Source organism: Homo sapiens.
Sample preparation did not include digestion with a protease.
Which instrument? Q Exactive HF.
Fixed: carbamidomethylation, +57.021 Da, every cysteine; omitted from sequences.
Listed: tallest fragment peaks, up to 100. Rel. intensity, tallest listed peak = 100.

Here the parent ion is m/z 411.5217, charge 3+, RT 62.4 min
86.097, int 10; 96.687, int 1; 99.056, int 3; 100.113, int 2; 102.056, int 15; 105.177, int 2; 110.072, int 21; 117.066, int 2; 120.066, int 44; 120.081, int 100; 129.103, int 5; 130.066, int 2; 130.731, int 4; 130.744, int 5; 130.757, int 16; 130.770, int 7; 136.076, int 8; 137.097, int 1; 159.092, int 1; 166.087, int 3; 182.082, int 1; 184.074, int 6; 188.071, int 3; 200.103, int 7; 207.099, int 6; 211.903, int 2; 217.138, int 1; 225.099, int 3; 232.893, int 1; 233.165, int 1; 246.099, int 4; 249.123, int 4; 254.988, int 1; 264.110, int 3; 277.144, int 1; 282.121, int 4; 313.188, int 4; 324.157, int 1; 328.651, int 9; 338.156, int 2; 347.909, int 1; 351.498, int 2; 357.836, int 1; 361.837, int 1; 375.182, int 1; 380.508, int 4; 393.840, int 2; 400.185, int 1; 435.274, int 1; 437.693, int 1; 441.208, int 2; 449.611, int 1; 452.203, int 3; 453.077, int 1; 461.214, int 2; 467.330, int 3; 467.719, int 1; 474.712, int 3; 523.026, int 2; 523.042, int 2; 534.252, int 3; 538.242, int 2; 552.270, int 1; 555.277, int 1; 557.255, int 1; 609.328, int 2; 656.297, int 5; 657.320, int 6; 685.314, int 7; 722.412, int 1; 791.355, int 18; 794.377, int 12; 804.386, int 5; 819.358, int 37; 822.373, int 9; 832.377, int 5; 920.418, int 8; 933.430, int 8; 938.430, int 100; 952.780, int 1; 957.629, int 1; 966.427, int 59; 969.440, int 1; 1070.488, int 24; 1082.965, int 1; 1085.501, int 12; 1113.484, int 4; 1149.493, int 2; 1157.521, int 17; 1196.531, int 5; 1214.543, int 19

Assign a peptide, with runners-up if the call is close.
GSHSMRYFFT - 99%

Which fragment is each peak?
{"Imm-F": 120.081, "a8": 938.430, "b8": 966.427, "y1": 120.066, "b7": 819.358, "y8-18": 1070.488, "Imm-H": 110.072, "y9-18": 1157.521, "y1-18": 102.056, "a9": 1085.501, "b6^2": 328.651, "y7-18": 933.430, "Imm-Y": 136.076, "b6": 656.297, "y2-18": 249.123, "b3": 282.121, "b9": 1113.484, "b3-18": 264.110, "internal-SH": 225.099, "b8-18^2": 474.712, "internal-SMRY": 538.242, "a2": 117.066, "internal-SMR": 375.182, "b9^2": 557.255}

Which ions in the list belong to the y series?
y1.

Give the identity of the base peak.
The signal at m/z 120.081 corresponds to Imm-F, namely the immonium ion of phenylalanine.